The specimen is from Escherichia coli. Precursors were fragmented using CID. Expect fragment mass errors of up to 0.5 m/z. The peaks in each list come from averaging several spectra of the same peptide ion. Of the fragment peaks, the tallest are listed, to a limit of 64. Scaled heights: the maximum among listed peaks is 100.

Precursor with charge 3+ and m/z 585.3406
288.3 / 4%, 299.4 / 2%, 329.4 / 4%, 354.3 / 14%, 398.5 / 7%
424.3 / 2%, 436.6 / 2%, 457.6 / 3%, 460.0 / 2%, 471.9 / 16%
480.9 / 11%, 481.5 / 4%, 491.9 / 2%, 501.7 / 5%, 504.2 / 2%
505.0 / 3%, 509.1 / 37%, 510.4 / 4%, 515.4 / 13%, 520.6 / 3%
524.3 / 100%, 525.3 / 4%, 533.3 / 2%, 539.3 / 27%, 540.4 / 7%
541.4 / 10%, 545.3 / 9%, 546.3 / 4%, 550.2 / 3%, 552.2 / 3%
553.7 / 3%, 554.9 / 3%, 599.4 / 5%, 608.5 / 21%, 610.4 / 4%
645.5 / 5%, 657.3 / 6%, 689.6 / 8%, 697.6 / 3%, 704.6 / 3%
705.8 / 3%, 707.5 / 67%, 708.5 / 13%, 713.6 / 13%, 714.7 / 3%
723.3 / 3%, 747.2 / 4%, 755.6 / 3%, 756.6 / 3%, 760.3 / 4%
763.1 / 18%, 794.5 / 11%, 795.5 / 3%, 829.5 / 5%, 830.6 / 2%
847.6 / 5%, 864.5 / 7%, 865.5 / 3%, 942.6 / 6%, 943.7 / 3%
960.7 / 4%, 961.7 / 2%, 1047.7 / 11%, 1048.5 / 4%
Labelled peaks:
329.4: y3
539.3: y5
610.4: y6
707.5: y7
354.3: y7 2+
794.5: y8
689.6: b6
847.6: b8
960.7: b9
480.9: b9 2+
1047.7: b10
524.3: b10 2+
608.5: b12 2+
713.6: b14 2+
942.6: b9-H2O
471.9: b9-H2O 2+
515.4: b10-H2O 2+
540.4: y5 isotope
708.5: y7 isotope
795.5: y8 isotope
943.7: b9-H2O isotope
961.7: b9 isotope
1048.5: b10 isotope
Call: RQLPPPASLSPAPLPGR [99%]
PTMs: none; Chemical formula: C79H132N24O21; Organism: Escherichia coli